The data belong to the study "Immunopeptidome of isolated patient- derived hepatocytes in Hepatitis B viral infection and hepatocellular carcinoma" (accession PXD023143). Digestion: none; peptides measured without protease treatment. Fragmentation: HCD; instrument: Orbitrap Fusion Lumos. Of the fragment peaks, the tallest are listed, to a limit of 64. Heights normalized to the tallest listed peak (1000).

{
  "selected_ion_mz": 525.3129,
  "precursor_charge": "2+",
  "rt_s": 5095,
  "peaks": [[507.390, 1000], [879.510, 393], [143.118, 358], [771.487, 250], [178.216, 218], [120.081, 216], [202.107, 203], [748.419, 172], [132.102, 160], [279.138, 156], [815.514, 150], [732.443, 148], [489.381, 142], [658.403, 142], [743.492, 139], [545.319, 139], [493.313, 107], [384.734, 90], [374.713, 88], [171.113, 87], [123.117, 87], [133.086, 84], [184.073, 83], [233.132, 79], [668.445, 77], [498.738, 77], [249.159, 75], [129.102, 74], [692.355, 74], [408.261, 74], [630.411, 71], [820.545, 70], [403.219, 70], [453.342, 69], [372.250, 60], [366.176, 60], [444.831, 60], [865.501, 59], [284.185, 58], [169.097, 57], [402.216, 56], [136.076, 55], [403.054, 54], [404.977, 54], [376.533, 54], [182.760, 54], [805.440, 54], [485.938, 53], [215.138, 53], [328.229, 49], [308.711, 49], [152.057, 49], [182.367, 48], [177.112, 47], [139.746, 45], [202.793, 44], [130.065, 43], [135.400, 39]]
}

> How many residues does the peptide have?
Residues: 9.

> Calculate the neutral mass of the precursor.
Take the m/z, subtract 1.00728, multiply what remains by 2, and you get 1048.611 Da.

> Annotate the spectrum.
132.10 y(1), 279.14 y(2), 732.44 y(6), 879.51 y(7), 171.11 b(2), 545.32 b(5), 658.40 b(6), 771.49 b(7), 215.14 y(2)-CH4SO, 668.45 y(6)-CH4SO, 815.51 y(7)-CH4SO, 143.12 a(2), 630.41 a(6), 743.49 a(7), 493.31 precursor-CH4SO^2+, 120.08 immonium F

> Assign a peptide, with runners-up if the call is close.
GLFARIIM[Oxidation]I (99%)

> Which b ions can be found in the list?
b2, b5, b6 and b7.